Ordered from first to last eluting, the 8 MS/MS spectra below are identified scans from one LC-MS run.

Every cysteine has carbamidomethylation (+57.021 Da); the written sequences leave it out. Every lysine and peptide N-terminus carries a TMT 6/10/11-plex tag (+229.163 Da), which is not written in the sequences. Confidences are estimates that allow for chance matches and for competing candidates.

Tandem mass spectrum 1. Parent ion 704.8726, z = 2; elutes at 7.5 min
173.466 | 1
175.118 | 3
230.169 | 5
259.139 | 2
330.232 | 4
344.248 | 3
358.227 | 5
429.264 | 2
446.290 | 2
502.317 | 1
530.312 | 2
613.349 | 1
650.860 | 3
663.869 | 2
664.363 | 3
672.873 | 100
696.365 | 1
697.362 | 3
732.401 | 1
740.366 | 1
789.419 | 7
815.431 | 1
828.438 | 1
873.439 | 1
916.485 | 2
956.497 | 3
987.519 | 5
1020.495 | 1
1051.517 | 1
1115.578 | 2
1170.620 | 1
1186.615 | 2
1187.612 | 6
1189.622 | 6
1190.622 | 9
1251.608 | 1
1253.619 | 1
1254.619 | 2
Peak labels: 175.118 is y1; 732.401 is y6; 1051.517 is y9; 358.227 is b1; 429.264 is b2; 530.312 is b3; 1020.495 is b7; 259.139 is y2-NH3; 815.431 is y7-CH4SO; 916.485 is y8-CH4SO; 987.519 is y9-CH4SO; 613.349 is b4-CH4SO; 828.438 is b6-CH4SO; 956.497 is b7-CH4SO; 1115.578 is b8-H2O; 1170.620 is b9-CH4SO; 330.232 is a1; 502.317 is a3; 672.873 is precursor-CH4SO++; 696.365 is precursor-NH3++; 230.169 is whole tag
Best candidate: QATM(+15.99)SQQITR (fairly high, 90%)
From protein: Vacuolar ATP synthase subunit e-like protein (CTHT_0012830, G0S198)
Organism: Chaetomium thermophilum

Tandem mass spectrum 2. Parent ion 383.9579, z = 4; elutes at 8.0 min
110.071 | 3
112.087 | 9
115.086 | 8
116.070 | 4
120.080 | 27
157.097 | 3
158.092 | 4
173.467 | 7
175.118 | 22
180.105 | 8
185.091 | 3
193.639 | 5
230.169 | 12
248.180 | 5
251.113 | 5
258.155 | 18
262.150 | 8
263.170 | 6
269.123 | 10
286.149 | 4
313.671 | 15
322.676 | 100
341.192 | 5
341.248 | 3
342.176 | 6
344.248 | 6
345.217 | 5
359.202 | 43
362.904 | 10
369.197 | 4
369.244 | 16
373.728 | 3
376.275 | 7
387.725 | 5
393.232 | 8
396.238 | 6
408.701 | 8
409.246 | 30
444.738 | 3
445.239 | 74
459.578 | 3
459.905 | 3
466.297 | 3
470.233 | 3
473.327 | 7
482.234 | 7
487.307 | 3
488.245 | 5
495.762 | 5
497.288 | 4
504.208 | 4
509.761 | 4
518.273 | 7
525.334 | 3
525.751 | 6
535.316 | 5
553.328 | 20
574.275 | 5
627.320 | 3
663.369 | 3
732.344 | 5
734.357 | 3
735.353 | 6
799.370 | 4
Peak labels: 175.118 is y1; 262.150 is y2; 359.202 is y3; 180.105 is y3++; 258.155 is y4++; 322.676 is y5++; 408.701 is y7++; 482.234 is y8++; 525.751 is y9++; 574.275 is y10++; 193.639 is b1++; 387.725 is b5++; 445.239 is b6++; 509.761 is b7++; 158.092 is y1-NH3; 341.192 is y3-H2O; 342.176 is y3-NH3; 497.288 is y4-H2O; 627.320 is y5-NH3; 313.671 is y5-H2O++; 799.370 is y7-NH3; 466.297 is b2-NH3; 553.328 is b3-NH3; 157.097 is int(PS-CO); 185.091 is int(PS); 286.149 is int(ER); 470.233 is int(ERPS); 504.208 is int(PSFGD); 112.087 is immonium R-NH3; 120.080 is immonium F; 230.169 is whole tag
Best candidate: RPSFGDERPSR (high, 99%)
From protein: non-specific serine/threonine protein kinase (CTHT_0051200, G0SDB6)
Organism: Chaetomium thermophilum

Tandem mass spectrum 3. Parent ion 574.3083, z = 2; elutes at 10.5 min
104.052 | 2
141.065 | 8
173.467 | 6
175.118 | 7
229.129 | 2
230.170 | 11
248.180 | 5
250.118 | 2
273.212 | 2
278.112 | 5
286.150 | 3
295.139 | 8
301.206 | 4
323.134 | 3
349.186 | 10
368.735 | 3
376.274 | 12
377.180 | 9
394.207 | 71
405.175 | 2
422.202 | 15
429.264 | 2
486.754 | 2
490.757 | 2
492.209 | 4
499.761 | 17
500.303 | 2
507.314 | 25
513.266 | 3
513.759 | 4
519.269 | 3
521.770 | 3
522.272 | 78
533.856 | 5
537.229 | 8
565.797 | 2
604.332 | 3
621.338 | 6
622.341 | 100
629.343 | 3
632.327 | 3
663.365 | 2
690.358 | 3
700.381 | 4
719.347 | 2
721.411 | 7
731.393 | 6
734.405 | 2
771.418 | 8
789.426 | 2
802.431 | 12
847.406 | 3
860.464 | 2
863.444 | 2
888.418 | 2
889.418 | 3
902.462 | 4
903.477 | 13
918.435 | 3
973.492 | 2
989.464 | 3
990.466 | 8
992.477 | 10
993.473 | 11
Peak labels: 175.118 is y1; 519.269 is y5; 719.347 is y7; 847.406 is y8; 301.206 is b1; 429.264 is b2; 500.303 is b3; 629.343 is b4; 700.381 is b5; 771.418 is b6; 902.462 is b7; 973.492 is b8; 229.129 is y2-NH3; 273.212 is a1; 565.797 is precursor-NH3++; 104.052 is immonium M; 230.170 is whole tag
Best candidate: AQAEAAMAR (fairly high, 90%)
From protein: Uncharacterized protein (CTHT_0053710, G0SBI6)
Organism: Chaetomium thermophilum

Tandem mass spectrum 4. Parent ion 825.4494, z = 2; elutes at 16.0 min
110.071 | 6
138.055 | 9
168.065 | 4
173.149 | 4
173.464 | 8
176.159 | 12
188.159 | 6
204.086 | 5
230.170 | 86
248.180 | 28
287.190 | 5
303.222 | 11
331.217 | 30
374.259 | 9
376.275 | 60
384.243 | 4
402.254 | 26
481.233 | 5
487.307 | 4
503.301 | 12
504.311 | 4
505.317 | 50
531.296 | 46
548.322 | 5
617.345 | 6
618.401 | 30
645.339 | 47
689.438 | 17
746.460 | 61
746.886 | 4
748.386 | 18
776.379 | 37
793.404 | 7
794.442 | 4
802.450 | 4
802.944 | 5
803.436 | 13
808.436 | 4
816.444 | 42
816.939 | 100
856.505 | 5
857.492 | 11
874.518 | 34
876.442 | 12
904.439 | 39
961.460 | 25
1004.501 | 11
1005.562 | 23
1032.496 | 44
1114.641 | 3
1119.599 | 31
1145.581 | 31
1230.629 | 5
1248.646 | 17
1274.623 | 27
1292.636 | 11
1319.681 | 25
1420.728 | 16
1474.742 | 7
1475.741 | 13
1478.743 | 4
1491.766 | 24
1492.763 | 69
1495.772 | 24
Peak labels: 376.275 is y1; 505.317 is y2; 618.401 is y3; 689.438 is y4; 746.460 is y5; 874.518 is y6; 1005.562 is y7; 1119.599 is y8; 1248.646 is y9; 1319.681 is y10; 331.217 is b1; 402.254 is b2; 531.296 is b3; 645.339 is b4; 776.379 is b5; 904.439 is b6; 961.460 is b7; 1032.496 is b8; 1145.581 is b9; 1274.623 is b10; 487.307 is y2-H2O; 856.505 is y6-H2O; 857.492 is y6-NH3; 1230.629 is y9-H2O; 384.243 is b2-H2O; 303.222 is a1; 374.259 is a2; 503.301 is a3; 617.345 is a4; 748.386 is a5; 876.442 is a6; 1004.501 is a8; 816.444 is precursor-H2O++; 816.939 is precursor-NH3++; 230.170 is whole tag
Best candidate: TAENMQGAIEK (high, 99%)
From protein: pyridoxal kinase (CTHT_0061020, G0SF71)
Organism: Chaetomium thermophilum

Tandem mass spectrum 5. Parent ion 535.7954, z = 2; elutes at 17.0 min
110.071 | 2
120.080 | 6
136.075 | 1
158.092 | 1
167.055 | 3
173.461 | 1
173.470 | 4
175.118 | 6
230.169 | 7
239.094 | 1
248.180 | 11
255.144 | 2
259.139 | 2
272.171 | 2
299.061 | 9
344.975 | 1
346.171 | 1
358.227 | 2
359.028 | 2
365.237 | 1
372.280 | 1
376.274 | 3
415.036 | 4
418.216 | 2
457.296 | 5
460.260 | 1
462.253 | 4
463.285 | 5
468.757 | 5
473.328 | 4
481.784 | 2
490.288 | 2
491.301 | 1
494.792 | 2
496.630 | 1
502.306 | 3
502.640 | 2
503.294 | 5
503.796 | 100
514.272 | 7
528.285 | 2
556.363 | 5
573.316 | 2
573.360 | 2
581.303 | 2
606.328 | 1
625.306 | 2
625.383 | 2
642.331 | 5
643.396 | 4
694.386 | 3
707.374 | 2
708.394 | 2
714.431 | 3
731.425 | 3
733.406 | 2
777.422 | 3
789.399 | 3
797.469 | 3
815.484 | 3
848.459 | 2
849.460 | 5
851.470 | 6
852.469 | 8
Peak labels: 175.118 is y1; 581.303 is y5; 694.386 is y6; 490.288 is b2; 708.394 is b4; 158.092 is y1-NH3; 259.139 is y2-NH3; 346.171 is y3-NH3; 573.360 is b3-CH4SO; 731.425 is b5-CH4SO; 503.796 is precursor-CH4SO++; 120.080 is immonium F; 230.169 is whole tag
Best candidate: M(+15.99)LFASTR (fairly high, 90%)
From protein: Twinfilin (CTHT_0021560, G0S3K3)
Organism: Chaetomium thermophilum

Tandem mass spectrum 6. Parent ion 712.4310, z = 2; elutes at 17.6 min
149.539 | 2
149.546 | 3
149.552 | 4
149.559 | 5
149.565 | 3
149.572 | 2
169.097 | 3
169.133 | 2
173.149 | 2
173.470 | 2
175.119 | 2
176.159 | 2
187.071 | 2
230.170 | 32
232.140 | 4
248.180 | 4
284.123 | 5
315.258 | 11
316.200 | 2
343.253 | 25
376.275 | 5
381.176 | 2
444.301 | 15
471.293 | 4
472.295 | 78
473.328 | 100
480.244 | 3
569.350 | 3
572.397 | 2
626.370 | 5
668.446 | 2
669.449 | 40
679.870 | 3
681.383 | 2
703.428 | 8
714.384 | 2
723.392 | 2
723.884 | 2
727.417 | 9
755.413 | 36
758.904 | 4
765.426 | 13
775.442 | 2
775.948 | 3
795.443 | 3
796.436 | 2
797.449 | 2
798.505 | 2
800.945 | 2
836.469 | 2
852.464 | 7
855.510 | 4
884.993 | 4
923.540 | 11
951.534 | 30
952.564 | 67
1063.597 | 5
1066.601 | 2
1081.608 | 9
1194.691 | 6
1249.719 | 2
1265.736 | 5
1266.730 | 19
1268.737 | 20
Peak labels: 376.275 is y1; 473.328 is y2; 572.397 is y3; 669.449 is y4; 855.510 is y6; 952.564 is y7; 1081.608 is y8; 343.253 is b1; 472.295 is b2; 569.350 is b3; 626.370 is b4; 755.413 is b5; 852.464 is b6; 951.534 is b7; 1063.597 is y8-H2O; 315.258 is a1; 444.301 is a2; 727.417 is a5; 923.540 is a7; 703.428 is precursor-H2O++; 187.071 is int(GE); 284.123 is int(EPG); 381.176 is int(PGEP); 480.244 is int(PGEPV); 230.170 is whole tag
Best candidate: LEPGEPVPK (high, 99%)
From protein: AMP-activated protein kinase glycogen-binding domain-containing protein (CTHT_0046280, G0S9L1)
Organism: Chaetomium thermophilum

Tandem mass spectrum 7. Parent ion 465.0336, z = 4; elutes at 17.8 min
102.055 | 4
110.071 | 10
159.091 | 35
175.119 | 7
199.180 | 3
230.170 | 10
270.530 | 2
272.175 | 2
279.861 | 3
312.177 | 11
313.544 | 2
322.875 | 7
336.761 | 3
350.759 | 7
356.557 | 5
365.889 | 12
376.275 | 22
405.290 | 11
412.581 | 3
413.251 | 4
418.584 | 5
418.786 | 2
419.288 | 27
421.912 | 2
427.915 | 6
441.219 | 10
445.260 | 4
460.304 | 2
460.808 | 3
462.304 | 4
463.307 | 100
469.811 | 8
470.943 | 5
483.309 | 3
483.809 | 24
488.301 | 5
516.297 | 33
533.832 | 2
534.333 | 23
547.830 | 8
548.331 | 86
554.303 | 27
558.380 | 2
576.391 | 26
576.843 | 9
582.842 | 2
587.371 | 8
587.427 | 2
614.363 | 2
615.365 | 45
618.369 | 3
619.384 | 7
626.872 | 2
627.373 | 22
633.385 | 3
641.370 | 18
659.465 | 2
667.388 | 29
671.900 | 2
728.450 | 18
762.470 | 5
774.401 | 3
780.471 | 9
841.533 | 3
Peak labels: 376.275 is y1; 463.307 is y2; 576.391 is y3; 762.470 is y4; 587.427 is b1; 350.759 is b2++; 419.288 is b3++; 279.861 is b3+++; 483.809 is b4++; 322.875 is b4+++; 548.331 is b5++; 365.889 is b5+++; 641.370 is b6++; 427.915 is b6+++; 558.380 is y3-H2O; 102.055 is immonium E; 110.071 is immonium H; 159.091 is immonium W; 230.170 is whole tag
Best candidate: KLHEEWLSK (high, 99%)
From protein: cysteine--tRNA ligase (CTHT_0064250, G0SEM2)
Organism: Chaetomium thermophilum

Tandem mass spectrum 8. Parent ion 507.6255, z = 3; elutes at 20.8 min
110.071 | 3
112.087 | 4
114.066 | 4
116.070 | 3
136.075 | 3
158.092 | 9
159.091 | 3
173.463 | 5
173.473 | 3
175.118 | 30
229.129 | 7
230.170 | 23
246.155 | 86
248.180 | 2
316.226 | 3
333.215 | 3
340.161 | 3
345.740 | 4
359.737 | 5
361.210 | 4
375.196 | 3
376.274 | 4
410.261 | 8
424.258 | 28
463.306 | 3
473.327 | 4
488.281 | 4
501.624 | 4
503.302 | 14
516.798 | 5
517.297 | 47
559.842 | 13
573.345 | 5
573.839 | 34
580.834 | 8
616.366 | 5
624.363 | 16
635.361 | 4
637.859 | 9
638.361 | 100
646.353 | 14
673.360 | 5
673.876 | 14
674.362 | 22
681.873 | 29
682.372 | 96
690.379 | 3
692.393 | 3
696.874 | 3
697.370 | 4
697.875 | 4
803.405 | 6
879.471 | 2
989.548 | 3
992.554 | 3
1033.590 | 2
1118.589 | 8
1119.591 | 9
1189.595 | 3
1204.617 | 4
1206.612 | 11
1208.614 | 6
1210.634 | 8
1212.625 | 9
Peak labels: 175.118 is y1; 246.155 is y2; 375.196 is y3; 488.281 is y4; 674.362 is y5; 803.405 is y6; 580.834 is y7++; 361.210 is b1; 359.737 is b2++; 424.258 is b3++; 1033.590 is b4; 517.297 is b4++; 573.839 is b5++; 638.361 is b6++; 673.876 is b7++; 158.092 is y1-NH3; 229.129 is y2-NH3; 333.215 is a1; 501.624 is precursor-H2O+++; 112.087 is immonium R-NH3; 159.091 is immonium W; 230.170 is whole tag
Best candidate: MKEWIEAR (high, 99%)
From protein: Branched-chain-amino-acid aminotransferase (CTHT_0042870, G0SAN1)
Organism: Chaetomium thermophilum

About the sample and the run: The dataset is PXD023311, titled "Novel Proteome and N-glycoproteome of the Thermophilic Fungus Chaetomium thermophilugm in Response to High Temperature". Sample from Thermochaetoides thermophila. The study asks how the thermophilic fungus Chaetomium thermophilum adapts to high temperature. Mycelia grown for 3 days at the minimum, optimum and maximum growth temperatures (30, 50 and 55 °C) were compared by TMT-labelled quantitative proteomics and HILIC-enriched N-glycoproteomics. Sample details: strain: CGMCC 3.17990; material: mycelium; medium: CCM medium; time: 3 days growth; temperature: 30, 50 and 55 °C mixed in one TMT set; fraction: 12. Protease for the digest: trypsin. Note that the data were acquired on Q Exactive Plus with HCD fragmentation.